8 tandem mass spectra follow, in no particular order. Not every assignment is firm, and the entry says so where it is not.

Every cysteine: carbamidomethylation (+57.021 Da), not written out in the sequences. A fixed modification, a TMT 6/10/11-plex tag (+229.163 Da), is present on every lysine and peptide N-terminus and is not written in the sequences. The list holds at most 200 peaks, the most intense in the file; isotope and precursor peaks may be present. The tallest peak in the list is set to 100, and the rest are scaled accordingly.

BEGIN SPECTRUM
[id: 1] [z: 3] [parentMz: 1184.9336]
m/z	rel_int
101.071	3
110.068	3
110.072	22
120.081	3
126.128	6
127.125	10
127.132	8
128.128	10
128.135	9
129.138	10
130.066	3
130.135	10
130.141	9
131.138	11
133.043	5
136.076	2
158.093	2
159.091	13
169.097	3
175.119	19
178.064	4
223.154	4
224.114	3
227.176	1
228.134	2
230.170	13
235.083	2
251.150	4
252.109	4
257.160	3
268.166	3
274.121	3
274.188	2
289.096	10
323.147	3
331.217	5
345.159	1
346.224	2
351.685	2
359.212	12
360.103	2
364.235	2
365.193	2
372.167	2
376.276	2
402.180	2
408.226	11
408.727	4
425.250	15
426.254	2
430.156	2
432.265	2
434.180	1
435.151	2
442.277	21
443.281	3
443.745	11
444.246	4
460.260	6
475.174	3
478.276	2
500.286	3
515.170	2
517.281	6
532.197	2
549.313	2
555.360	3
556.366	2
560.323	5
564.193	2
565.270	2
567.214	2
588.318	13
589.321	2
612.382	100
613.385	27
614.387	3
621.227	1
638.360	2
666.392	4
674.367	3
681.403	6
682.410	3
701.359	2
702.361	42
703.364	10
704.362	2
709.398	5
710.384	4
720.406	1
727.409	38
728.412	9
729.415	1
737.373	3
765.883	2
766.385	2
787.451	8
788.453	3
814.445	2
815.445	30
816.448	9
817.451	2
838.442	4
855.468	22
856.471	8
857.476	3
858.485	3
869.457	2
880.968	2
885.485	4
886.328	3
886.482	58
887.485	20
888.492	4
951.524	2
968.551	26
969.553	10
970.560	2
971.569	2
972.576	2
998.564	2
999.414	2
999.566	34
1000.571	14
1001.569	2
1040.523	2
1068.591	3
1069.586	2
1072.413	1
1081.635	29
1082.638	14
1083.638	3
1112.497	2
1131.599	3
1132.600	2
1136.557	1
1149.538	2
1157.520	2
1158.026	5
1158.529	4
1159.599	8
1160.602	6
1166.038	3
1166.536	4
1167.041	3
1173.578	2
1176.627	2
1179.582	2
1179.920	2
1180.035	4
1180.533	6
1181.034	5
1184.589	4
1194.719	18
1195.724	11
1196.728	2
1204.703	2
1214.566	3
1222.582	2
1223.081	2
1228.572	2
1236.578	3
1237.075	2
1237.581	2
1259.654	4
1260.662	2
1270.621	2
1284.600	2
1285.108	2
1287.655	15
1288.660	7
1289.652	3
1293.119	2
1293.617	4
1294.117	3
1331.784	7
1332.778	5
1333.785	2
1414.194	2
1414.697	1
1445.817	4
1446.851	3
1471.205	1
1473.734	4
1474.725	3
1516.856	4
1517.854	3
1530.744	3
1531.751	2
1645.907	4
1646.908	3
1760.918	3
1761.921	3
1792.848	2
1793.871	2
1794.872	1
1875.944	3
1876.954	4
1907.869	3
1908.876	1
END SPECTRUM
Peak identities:
175.12: y1
274.19: y2
442.28: y4
555.36: y5
612.38: y6
727.41: y7
855.47: y8
968.55: y9
1081.64: y10
1194.72: y11
1331.78: y12
666.39: y12²⁺
1445.82: y13
1516.86: y14
1645.91: y15
1760.92: y16
880.97: y16²⁺
1875.94: y17
1040.52: y19²⁺
359.21: b1
460.26: b2
517.28: b3
588.32: b4
702.36: b5
815.45: b6
886.48: b7
999.57: b8
1159.60: b9
1287.66: b10
1473.73: b11
1530.74: b12
1792.85: b14
1907.87: b15
1180.04: b19²⁺
1236.58: b20²⁺
1293.12: b21²⁺
1471.21: b24²⁺
158.09: y1-NH3
257.16: y2-NH3
425.25: y4-NH3
710.38: y7-NH3
838.44: y8-NH3
951.52: y9-NH3
814.45: y15-H2O²⁺
869.46: b7-NH3
1270.62: b10-NH3
1284.60: b21-NH3²⁺
331.22: a1
432.27: a2
560.32: a4
674.37: a5
787.45: a6
858.49: a7
971.57: a8
1131.60: a9
1259.65: a10
169.10: int. PA
223.15: int. HL-CO
224.11: int. NH-CO
227.18: int. LL
228.13: int. NL
251.15: int. HL
252.11: int. NH
268.17: int. GLP
274.12: int. IC
289.10: int. CQ
323.15: int. ANH
345.16: int. AIC
360.10: int. DDE
364.24: int. HLL
365.19: int. NHL
372.17: int. QWG
402.18: int. ICQ
430.16: int. DEAN
435.15: int. GFDD
475.17: int. CQW
478.28: int. NHLL
532.20: int. CQWG
101.07: Imm-Q
110.07: Imm-H
120.08: Imm-F
133.04: Imm-C(cam)
159.09: Imm-W
230.17: whole tag
126.13: reporter
127.13: reporter
127.13: reporter
128.13: reporter
128.14: reporter
129.14: reporter
130.14: reporter
130.14: reporter
131.14: reporter
426.25: y4-NH3+i
443.28: y4+i
556.37: y5+i
589.32: b4+i
613.39: y6+i
614.39: y6+2i
703.36: b5+i
704.36: b5+2i
728.41: y7+i
729.42: y7+2i
788.45: a6+i
816.45: b6+i
817.45: b6+2i
856.47: y8+i
857.48: y8+2i
887.49: b7+i
888.49: b7+2i
969.55: y9+i
970.56: y9+2i
972.58: a8+i
1000.57: b8+i
1001.57: b8+2i
1082.64: y10+i
1083.64: y10+2i
1132.60: a9+i
1160.60: b9+i
1180.53: b19²⁺+i
1181.03: b19²⁺+2i
1195.72: y11+i
1196.73: y11+2i
1237.08: b20²⁺+i
1237.58: b20²⁺+2i
1260.66: a10+i
1285.11: b21-NH3²⁺+i
1288.66: b10+i
1289.65: b10+2i
1293.62: b21²⁺+i
1294.12: b21²⁺+2i
1332.78: y12+i
1333.79: y12+2i
1474.73: b11+i
1517.85: y14+i
1531.75: b12+i
1646.91: y15+i
1761.92: y16+i
1876.95: y17+i
1908.88: b15+i
Call: ETGANLAICQWGFDDEANHLLLQN(deam)GLPAVR (prob. 99%)

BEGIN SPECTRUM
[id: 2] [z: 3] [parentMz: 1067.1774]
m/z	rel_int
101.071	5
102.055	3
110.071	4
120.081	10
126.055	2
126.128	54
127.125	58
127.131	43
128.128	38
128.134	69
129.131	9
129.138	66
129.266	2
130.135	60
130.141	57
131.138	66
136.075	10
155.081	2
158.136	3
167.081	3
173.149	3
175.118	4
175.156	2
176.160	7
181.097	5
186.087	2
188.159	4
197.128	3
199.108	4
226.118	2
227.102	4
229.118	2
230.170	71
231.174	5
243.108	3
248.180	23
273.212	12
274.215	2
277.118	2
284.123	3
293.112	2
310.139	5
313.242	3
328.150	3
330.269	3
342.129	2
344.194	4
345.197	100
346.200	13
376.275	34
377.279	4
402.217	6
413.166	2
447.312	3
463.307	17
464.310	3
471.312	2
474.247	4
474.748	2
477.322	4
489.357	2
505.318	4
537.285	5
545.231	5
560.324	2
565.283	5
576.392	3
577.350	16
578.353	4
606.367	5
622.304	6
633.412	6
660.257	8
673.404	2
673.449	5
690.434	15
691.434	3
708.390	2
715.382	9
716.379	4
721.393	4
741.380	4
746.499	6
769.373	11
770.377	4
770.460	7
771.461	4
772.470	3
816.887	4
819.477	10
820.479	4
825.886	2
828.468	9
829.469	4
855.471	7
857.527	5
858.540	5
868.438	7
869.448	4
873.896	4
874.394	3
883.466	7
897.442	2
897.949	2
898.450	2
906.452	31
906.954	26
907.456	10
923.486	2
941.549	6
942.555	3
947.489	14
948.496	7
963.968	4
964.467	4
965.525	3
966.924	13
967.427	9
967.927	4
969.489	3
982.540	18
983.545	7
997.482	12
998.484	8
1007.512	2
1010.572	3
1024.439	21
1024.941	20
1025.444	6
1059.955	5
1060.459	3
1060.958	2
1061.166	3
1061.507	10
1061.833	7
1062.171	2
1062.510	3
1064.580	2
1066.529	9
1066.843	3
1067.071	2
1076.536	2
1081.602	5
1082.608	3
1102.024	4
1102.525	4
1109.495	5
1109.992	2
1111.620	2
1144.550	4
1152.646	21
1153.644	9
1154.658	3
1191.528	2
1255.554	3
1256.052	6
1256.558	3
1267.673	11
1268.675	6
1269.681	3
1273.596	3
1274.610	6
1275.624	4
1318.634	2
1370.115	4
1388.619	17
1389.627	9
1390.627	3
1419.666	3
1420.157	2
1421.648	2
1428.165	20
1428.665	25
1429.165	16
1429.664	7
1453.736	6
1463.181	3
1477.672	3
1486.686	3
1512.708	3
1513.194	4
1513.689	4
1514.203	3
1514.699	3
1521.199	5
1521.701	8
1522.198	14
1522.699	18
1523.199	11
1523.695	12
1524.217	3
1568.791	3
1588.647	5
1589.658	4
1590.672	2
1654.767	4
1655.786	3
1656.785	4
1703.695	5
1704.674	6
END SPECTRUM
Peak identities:
376.28: y1
463.31: y2
577.35: y3
690.43: y4
819.48: y5
982.54: y6
1081.60: y7
1152.65: y8
1267.67: y9
1453.74: y11
906.45: y14²⁺
963.97: y15²⁺
1102.02: y17²⁺
1428.17: y23²⁺
345.20: b1
402.22: b2
565.28: b3
622.30: b4
769.37: b5
868.44: b6
997.48: b7
1144.55: b8
1273.60: b9
1388.62: b10
873.90: b13²⁺
966.92: b15²⁺
1024.44: b16²⁺
1059.96: b17²⁺
1109.50: b18²⁺
1255.55: b20²⁺
560.32: y3-NH3
673.40: y4-NH3
1064.58: y7-NH3
897.44: y14-H2O²⁺
537.29: a3
741.38: a5
969.49: a7
1061.17: precursor-H2O³⁺
1061.51: precursor-NH3³⁺
229.12: int. VE
277.12: int. EF
293.11: int. YE
102.06: Imm-E
120.08: Imm-F
136.08: Imm-Y
230.17: whole tag
126.13: reporter
127.13: reporter
127.13: reporter
128.13: reporter
128.13: reporter
129.13: reporter
129.14: reporter
130.14: reporter
130.14: reporter
131.14: reporter
231.17: whole tag+i
346.20: b1+i
377.28: y1+i
464.31: y2+i
578.35: y3+i
691.43: y4+i
770.38: b5+i
820.48: y5+i
869.45: b6+i
874.39: b13²⁺+i
897.95: y14-H2O²⁺+i
898.45: y14-H2O²⁺+2i
906.95: y14²⁺+i
907.46: y14²⁺+2i
964.47: y15²⁺+i
967.43: b15²⁺+i
967.93: b15²⁺+2i
983.55: y6+i
998.48: b7+i
1024.94: b16²⁺+i
1025.44: b16²⁺+2i
1060.46: b17²⁺+i
1060.96: b17²⁺+2i
1061.83: precursor-NH3³⁺+i
1062.17: precursor-NH3³⁺+2i
1062.51: precursor-NH3³⁺+3i
1082.61: y7+i
1102.53: y17²⁺+i
1109.99: b18²⁺+i
1153.64: y8+i
1256.05: b20²⁺+i
1256.56: b20²⁺+2i
1268.68: y9+i
1269.68: y9+2i
1389.63: b10+i
1390.63: b10+2i
1428.67: y23²⁺+i
1429.17: y23²⁺+2i
1429.66: y23²⁺+3i
Call: N(deam)GYGFVEFEDSRDADDAVYELNSK (prob. 99%)

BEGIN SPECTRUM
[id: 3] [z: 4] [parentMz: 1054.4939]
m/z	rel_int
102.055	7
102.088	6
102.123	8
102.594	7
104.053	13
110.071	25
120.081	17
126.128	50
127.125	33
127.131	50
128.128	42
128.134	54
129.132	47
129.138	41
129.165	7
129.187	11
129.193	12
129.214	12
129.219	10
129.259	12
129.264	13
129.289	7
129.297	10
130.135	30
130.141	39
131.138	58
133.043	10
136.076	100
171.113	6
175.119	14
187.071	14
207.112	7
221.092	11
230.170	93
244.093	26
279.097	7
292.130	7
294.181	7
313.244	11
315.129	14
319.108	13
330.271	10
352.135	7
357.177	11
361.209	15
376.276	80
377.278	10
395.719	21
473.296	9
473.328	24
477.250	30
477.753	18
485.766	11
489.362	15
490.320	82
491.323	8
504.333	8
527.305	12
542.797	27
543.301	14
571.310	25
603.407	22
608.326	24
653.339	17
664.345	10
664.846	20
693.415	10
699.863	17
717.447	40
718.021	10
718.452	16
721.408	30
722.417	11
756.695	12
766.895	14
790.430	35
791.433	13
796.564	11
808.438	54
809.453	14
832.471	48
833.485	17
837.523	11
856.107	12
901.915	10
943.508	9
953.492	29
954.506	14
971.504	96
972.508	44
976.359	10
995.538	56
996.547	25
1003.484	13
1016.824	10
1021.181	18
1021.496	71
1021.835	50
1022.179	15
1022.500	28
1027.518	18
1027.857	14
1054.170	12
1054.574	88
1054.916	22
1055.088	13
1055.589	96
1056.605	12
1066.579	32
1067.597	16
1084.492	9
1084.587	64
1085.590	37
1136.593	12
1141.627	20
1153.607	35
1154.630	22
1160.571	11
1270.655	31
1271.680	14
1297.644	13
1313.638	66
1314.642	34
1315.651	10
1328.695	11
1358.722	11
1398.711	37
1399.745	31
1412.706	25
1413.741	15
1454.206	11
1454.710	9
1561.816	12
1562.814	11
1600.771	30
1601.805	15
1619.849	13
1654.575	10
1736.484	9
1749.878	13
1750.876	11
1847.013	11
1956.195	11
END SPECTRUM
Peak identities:
376.28: y1
490.32: y2
603.41: y3
717.45: y4
832.47: y5
995.54: y6
1066.58: y7
1153.61: y8
1313.64: y9
1412.71: y10
473.30: y2-NH3
244.09: int. GEG
292.13: int. GAY
315.13: int. GEGA
319.11: int. CSA
357.18: int. IGEG
102.06: Imm-E
104.05: Imm-M
120.08: Imm-F
133.04: Imm-C(cam)
136.08: Imm-Y
230.17: whole tag
126.13: reporter
127.13: reporter
127.13: reporter
128.13: reporter
128.13: reporter
129.13: reporter
129.14: reporter
130.14: reporter
130.14: reporter
131.14: reporter
377.28: y1+i
491.32: y2+i
718.45: y4+i
996.55: y6+i
1314.64: y9+i
1315.65: y9+2i
Call: GQVFDVGPRY(ph)TN(deam)LSYIGEGAYGM(ox)VCSAYDNLNK with an M+1 precursor (prob. 25%); GQVFDVGPRYTNLS(ph)YIGEGAYGM(ox)VCSAYDNLNK with an M+2 precursor (prob. 20%); GQVFDVGPRY(ph)TNLSYIGEGAYGM(ox)VCSAYDNLNK with an M+2 precursor (prob. 15%); GQVFDVGPRYTNLSY(ph)IGEGAYGM(ox)VCSAYDNLNK with an M+2 precursor (prob. 15%)

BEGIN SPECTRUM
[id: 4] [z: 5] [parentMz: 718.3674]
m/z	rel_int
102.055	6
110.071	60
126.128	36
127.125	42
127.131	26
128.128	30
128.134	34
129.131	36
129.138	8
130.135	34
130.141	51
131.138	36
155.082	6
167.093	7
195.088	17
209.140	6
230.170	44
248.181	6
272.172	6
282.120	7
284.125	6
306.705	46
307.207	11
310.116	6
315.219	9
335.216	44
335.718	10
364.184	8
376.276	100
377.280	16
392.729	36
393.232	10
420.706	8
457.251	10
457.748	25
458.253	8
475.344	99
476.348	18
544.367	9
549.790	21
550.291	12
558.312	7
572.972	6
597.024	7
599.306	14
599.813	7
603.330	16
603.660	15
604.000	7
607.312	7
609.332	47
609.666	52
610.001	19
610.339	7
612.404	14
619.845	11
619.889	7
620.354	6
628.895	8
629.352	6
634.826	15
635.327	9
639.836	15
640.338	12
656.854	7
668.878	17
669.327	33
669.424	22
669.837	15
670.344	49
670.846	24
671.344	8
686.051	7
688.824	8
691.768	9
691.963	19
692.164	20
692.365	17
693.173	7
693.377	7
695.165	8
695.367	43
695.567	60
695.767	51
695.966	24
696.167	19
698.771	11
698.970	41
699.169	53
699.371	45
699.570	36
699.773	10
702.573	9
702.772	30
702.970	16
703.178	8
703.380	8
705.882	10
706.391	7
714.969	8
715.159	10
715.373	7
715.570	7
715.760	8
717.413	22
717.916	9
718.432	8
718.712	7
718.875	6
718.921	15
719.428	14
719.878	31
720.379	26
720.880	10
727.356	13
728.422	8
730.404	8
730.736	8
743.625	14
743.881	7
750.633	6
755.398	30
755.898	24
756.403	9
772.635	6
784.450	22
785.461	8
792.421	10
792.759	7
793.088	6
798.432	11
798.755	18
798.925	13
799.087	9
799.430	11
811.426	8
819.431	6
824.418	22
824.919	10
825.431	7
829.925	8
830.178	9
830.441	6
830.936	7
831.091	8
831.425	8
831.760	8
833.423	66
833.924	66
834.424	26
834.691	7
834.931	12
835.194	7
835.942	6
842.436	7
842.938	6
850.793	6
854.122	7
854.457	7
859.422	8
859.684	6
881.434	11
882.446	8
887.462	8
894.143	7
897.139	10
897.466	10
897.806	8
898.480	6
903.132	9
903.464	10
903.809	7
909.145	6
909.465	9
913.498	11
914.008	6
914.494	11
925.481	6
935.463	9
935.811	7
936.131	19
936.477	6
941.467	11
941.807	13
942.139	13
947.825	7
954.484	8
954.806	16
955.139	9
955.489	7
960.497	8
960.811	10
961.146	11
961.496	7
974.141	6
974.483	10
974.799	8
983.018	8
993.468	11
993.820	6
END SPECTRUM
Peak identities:
376.28: y1
475.34: y2
612.40: y3
306.71: y3²⁺
669.42: y4
335.22: y4²⁺
784.45: y5
392.73: y5²⁺
913.50: y6
457.25: y6²⁺
549.79: y8²⁺
558.31: b4
629.35: b5
914.49: b7
457.75: b7²⁺
599.31: b10²⁺
634.83: b11²⁺
670.34: b12²⁺
755.40: b14²⁺
842.44: b16²⁺
935.46: b24³⁺
833.42: b16-H2O²⁺
698.77: precursor-H3PO4⁵⁺
714.97: precursor-NH3⁵⁺
284.13: int. PGE
310.12: int. N(deam)GH
102.06: Imm-E
110.07: Imm-H
230.17: whole tag
126.13: reporter
127.13: reporter
127.13: reporter
128.13: reporter
128.13: reporter
129.13: reporter
129.14: reporter
130.14: reporter
130.14: reporter
131.14: reporter
307.21: y3²⁺+i
335.72: y4²⁺+i
377.28: y1+i
393.23: y5²⁺+i
458.25: b7²⁺+i
476.35: y2+i
550.29: y8²⁺+i
599.81: b10²⁺+i
635.33: b11²⁺+i
670.85: b12²⁺+i
671.34: b12²⁺+2i
698.97: precursor-H3PO4⁵⁺+i
699.17: precursor-H3PO4⁵⁺+2i
699.37: precursor-H3PO4⁵⁺+3i
755.90: b14²⁺+i
756.40: b14²⁺+2i
833.92: b16-H2O²⁺+i
834.42: b16-H2O²⁺+2i
834.93: b16-H2O²⁺+3i
842.94: b16²⁺+i
Call: GEAAAERPGEAAVASSPS(ph)KANGQEN(deam)GHVK (prob. 90%)

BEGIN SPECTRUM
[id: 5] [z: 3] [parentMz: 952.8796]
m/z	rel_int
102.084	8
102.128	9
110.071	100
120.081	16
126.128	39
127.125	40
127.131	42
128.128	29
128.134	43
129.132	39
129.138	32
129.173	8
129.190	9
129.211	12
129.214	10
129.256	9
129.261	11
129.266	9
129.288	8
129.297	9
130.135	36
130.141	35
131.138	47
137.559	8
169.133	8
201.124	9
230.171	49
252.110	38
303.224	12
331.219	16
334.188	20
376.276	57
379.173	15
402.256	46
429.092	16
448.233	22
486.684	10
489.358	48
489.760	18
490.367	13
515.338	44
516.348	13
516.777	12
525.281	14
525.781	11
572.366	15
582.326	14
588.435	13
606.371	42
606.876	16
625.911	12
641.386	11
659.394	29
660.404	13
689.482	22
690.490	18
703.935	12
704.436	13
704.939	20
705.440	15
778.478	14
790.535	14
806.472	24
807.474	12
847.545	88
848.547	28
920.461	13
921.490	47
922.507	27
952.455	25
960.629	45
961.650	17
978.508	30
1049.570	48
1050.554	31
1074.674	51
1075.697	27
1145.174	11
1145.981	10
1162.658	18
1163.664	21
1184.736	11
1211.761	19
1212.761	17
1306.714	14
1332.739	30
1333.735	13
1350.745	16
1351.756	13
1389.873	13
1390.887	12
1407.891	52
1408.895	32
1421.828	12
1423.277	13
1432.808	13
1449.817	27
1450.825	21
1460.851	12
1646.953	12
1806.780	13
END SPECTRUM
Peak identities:
376.28: y1
489.36: y2
588.44: y3
689.48: y4
790.54: y5
847.55: y6
960.63: y7
1074.67: y8
606.37: y9²⁺
704.44: y11²⁺
331.22: b1
402.26: b2
515.34: b3
572.37: b4
659.39: b5
806.47: b6
921.49: b7
978.51: b8
1049.57: b9
1389.87: y11-H2O
1162.66: y21-H2O²⁺
641.39: b5-H2O
303.22: a1
201.12: int. LS
252.11: int. HN
334.19: int. PVH
448.23: int. PVHN
110.07: Imm-H
120.08: Imm-F
230.17: whole tag
126.13: reporter
127.13: reporter
127.13: reporter
128.13: reporter
128.13: reporter
129.13: reporter
129.14: reporter
130.14: reporter
130.14: reporter
131.14: reporter
606.88: y9²⁺+i
690.49: y4+i
704.94: y11²⁺+i
705.44: y11²⁺+2i
807.47: b6+i
848.55: y6+i
1390.89: y11-H2O+i
Call: TAIGSFN(deam)GALSTVPVHNLGTTVIK (prob. 90%)

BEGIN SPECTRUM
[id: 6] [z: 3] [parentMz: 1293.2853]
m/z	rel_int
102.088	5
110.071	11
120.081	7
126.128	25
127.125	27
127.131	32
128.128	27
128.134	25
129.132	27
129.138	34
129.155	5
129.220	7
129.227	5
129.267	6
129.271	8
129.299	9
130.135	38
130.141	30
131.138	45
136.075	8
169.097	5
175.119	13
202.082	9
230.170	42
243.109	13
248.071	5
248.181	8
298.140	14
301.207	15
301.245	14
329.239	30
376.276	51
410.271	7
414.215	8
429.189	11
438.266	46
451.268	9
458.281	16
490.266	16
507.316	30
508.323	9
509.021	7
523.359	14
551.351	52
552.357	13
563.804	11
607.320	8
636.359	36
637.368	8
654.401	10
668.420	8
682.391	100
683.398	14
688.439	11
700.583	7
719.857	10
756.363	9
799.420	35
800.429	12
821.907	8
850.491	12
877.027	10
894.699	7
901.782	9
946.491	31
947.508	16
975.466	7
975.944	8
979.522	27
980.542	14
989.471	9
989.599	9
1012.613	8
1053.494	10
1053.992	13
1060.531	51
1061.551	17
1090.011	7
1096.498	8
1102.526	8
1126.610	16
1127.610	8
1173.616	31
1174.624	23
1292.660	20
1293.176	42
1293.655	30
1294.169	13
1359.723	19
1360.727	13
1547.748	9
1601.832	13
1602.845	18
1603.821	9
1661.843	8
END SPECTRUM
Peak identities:
376.28: y1
507.32: y2
636.36: y3
799.42: y4
946.49: y5
1060.53: y6
1173.62: y7
301.21: b1
438.27: b2
551.35: b3
682.39: b4
850.49: b6
979.52: b7
490.27: b7²⁺
563.80: b8²⁺
607.32: b9²⁺
821.91: b13-H2O²⁺
410.27: a2
523.36: a3
654.40: a4
169.10: int. PA
202.08: int. NS
243.11: int. NQ
248.07: int. SC
298.14: int. PAE
414.22: int. WLN
429.19: int. NQW
110.07: Imm-H
120.08: Imm-F
136.08: Imm-Y
230.17: whole tag
126.13: reporter
127.13: reporter
127.13: reporter
128.13: reporter
128.13: reporter
129.13: reporter
129.14: reporter
130.14: reporter
130.14: reporter
131.14: reporter
508.32: y2+i
552.36: b3+i
683.40: b4+i
800.43: y4+i
1174.62: y7+i
Call: AHIMPAEFSSCSLNSDEAVNQWLNFYEMK with an M+1 precursor (prob. 65%); AHIMPAEFSSCSLNSDEAVN(deam)QWLNFYEMK (prob. 20%); AHIMPAEFSSCSLN(deam)SDEAVNQWLNFYEMK (prob. 10%)

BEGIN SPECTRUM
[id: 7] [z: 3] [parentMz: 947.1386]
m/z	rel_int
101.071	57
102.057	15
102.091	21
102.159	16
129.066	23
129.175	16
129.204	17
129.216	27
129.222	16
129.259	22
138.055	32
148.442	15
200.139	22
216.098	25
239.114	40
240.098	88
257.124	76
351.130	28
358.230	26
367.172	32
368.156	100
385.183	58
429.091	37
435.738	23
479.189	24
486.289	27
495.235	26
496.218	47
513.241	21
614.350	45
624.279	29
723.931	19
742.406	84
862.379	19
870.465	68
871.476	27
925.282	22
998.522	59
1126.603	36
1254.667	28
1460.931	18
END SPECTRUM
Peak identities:
358.23: b1
486.29: b2
614.35: b3
742.41: b4
870.47: b5
998.52: b6
385.18: int. QQQ
513.24: int. QQQQ
101.07: Imm-Q
871.48: b5+i
Call: QQQQQQQQQQQQQQQQQQQR with an M+2 precursor (prob. 70%)

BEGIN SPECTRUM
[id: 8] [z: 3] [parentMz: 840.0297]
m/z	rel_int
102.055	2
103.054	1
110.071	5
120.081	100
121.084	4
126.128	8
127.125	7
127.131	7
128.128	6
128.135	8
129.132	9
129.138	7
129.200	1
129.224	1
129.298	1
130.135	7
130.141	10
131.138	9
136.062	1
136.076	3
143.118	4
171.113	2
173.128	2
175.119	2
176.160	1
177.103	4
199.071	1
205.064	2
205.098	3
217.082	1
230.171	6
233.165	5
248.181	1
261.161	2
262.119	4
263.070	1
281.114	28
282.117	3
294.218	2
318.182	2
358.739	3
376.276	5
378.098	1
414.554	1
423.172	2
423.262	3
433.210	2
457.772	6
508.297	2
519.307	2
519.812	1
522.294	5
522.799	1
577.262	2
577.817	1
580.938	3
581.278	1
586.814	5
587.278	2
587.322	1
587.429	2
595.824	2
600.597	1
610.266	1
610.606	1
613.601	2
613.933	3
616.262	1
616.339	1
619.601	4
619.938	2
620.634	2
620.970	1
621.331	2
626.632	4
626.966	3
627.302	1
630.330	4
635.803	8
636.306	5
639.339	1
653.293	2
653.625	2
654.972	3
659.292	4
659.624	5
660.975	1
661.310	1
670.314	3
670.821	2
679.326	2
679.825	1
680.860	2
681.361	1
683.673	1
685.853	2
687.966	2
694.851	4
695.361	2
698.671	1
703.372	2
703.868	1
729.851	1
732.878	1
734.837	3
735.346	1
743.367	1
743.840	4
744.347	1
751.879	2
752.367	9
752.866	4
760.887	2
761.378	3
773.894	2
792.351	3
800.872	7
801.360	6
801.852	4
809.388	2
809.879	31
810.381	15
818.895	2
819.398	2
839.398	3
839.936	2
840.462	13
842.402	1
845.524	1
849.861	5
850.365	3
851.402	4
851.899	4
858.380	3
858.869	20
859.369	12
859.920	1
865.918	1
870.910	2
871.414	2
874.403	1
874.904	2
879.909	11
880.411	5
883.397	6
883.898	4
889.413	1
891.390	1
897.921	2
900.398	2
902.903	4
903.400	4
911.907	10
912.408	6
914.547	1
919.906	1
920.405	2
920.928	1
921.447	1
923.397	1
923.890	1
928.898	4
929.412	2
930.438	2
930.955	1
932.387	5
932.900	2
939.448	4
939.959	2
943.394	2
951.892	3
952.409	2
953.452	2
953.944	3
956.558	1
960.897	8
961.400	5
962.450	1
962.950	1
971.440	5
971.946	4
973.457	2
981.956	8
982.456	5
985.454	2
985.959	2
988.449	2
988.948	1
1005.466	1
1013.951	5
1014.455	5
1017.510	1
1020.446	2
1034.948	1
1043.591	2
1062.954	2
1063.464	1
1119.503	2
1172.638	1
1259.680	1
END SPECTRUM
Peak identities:
281.11: y2
587.43: b1
294.22: b1²⁺
358.74: b2²⁺
423.26: b3²⁺
635.80: b6²⁺
679.33: b7²⁺
801.36: b9²⁺
858.87: b10²⁺
932.39: b11²⁺
960.90: b12²⁺
433.21: y4-H2O
457.77: b4-H3PO4²⁺
522.29: b5-H3PO4²⁺
586.81: b6-H3PO4²⁺
630.33: b7-H3PO4²⁺
670.31: b7-H2O²⁺
752.37: b9-H3PO4²⁺
792.35: b9-H2O²⁺
809.88: b10-H3PO4²⁺
849.86: b10-H2O²⁺
883.40: b11-H3PO4²⁺
911.91: b12-H3PO4²⁺
951.89: b12-H2O²⁺
1013.95: b14-H3PO4²⁺
143.12: int. GL-CO
171.11: int. GL
177.10: int. GF-CO
199.07: int. ES-H2O
205.06: int. M(ox)G
205.10: int. GF
217.08: int. ES
233.17: int. LF-CO
261.16: int. LF
262.12: int. GFG
263.07: int. DM(ox)
318.18: int. FGL
102.06: Imm-E
120.08: Imm-F
230.17: whole tag
126.13: reporter
127.13: reporter
127.13: reporter
128.13: reporter
128.14: reporter
129.13: reporter
129.14: reporter
130.14: reporter
130.14: reporter
131.14: reporter
121.08: Imm-F+i
282.12: y2+i
522.80: b5-H3PO4²⁺+i
636.31: b6²⁺+i
670.82: b7-H2O²⁺+i
679.83: b7²⁺+i
752.87: b9-H3PO4²⁺+i
810.38: b10-H3PO4²⁺+i
850.37: b10-H2O²⁺+i
859.37: b10²⁺+i
883.90: b11-H3PO4²⁺+i
912.41: b12-H3PO4²⁺+i
961.40: b12²⁺+i
1014.46: b14-H3PO4²⁺+i
Call: KEES(ph)EESDEDM(ox)GFGLFD (prob. 98%)

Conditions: Sampled organism(s): Rattus norvegicus. The study asks how glucose stimulation changes protein phosphorylation and kinase activity over time in insulin-secreting rat beta-cells. INS-1E cells were exposed to high glucose (16.7 mM) or kept at low glucose (2.5 mM) for 5, 30 and 60 min. Samples were TMT10plex-multiplexed, so each run holds several conditions, and both phospho-enriched and non-enriched fractions were analysed. The proteins underwent trypsin digestion. Instrument: LTQ Orbitrap Elite.